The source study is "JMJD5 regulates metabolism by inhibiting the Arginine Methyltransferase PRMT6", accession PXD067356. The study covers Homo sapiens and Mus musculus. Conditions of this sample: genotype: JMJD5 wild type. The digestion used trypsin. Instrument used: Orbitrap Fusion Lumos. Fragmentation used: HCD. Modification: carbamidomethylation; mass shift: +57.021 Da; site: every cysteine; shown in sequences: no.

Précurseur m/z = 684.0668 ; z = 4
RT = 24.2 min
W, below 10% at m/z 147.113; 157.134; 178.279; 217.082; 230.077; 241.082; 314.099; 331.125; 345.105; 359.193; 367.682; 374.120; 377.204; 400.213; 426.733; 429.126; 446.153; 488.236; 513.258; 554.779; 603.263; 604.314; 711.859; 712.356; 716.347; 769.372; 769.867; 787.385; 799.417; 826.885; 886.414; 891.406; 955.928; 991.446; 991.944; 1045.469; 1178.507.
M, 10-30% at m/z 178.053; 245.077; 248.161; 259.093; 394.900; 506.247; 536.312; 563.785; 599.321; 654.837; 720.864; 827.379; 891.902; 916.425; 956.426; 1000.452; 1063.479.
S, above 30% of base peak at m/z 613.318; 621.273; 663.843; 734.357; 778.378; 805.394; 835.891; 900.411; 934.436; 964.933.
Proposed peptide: KASNGNARPETVTNDDEEALDEETK
Confidence in the match: confident, 99%
Molecular formula: C109H177N33O49 | Precursor mass error: +0.3 ppm | Bonds covered: 16 of 24 | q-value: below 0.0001 | Protein match: RNA-binding protein 25 (RBM25, P49756) | Position in protein: 177-201 | Taxon: Homo sapiens | Measured neutral mass: 2732.238 Da | Residues the ladder does not order: K1-R8, P9-E10
Peak identities: {"y(1)": 147.113, "int. DE-CO": 217.082, "int. ND": 230.077, "int. EE-H2O": 241.082, "int. DE": 245.077, "y(2)": 248.161, "int. EE": 259.093, "int. TND": 331.125, "int. NDD": 345.105, "y(3)-H2O": 359.193, "y(6)++": 367.682, "int. DEE": 374.120, "y(3)": 377.204, "b(8)++": 400.213, "int. TNDD": 446.153, "y(4)-H2O": 488.236, "y(4)": 506.247, "b(10)++": 513.258, "b(11)-H2O++": 554.779, "b(11)++": 563.785, "y(5)-H2O": 603.263, "b(12)-H2O++": 604.314, "b(12)++": 613.318, "y(5)": 621.273, "b(13)-H2O++": 654.837, "b(13)++": 663.843, "b(14)-H2O++": 711.859, "b(14)-NH3++": 712.356, "y(6)-H2O": 716.347, "b(14)++": 720.864, "y(6)": 734.357, "b(15)-H2O++": 769.372, "b(15)-NH3++": 769.867, "b(15)++": 778.378, "y(7)-H2O": 787.385, "b(8)": 799.417, "y(7)": 805.394, "b(16)-H2O++": 826.885, "b(16)-NH3++": 827.379, "b(16)++": 835.891, "b(17)-H2O++": 891.406, "b(17)-NH3++": 891.902, "b(17)++": 900.411, "y(8)-H2O": 916.425, "y(8)": 934.436, "b(18)-H2O++": 955.928, "b(18)-NH3++": 956.426, "b(18)++": 964.933, "b(19)-H2O++": 991.446, "b(19)-NH3++": 991.944, "b(19)++": 1000.452, "y(9)-H2O": 1045.469, "y(9)": 1063.479, "y(10)": 1178.507}